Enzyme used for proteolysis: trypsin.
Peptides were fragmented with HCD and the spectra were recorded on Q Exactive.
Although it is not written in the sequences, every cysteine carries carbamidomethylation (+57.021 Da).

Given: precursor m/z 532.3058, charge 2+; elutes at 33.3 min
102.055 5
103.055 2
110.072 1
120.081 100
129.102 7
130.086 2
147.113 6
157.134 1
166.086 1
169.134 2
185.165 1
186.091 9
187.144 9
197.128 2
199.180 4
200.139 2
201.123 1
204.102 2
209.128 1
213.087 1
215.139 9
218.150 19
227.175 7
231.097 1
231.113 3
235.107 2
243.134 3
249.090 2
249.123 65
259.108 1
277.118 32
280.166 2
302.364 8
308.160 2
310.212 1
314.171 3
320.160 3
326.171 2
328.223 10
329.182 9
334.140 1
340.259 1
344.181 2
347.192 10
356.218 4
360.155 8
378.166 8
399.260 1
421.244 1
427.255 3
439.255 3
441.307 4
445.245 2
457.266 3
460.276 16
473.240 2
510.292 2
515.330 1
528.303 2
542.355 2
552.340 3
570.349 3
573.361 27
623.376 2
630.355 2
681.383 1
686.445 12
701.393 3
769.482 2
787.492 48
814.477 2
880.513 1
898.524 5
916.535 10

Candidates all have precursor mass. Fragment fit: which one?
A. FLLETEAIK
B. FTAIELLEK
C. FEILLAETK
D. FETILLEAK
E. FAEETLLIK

D - FETILLEAK. Series b and y, matched ions: 3 for A, 4 for B, 4 for C, 10 for D and 2 for E.

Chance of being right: 0.99
Assignments:
Imm-E: 102.055
Imm-F: 120.081
y(1)-H2O: 129.102
y(1)-NH3: 130.086
y(1): 147.113
int. TI-CO: 187.144
int. TI-H2O: 197.128
int. IL-CO: 199.180
y(2)-H2O: 200.139
y(2)-NH3: 201.123
int. ET-H2O: 213.087
int. TI: 215.139
y(2): 218.150
int. IL: 227.175
int. ET: 231.097
int. LE: 243.134
a(2): 249.123
b(2)-H2O: 259.108
b(2): 277.118
int. TIL-H2O: 310.212
int. LEA: 314.171
int. ETI-H2O: 326.171
int. TIL: 328.223
y(3)-H2O: 329.182
int. ILL: 340.259
int. ETI: 344.181
y(3): 347.192
int. LLE: 356.218
b(3)-H2O: 360.155
b(3): 378.166
int. LLEA: 427.255
int. TILL: 441.307
int. ETIL: 457.266
y(4): 460.276
b(4)-H2O: 473.240
y(5): 573.361
y(6): 686.445
y(7)-H2O: 769.482
y(7): 787.492
y(8)-H2O: 898.524
y(8): 916.535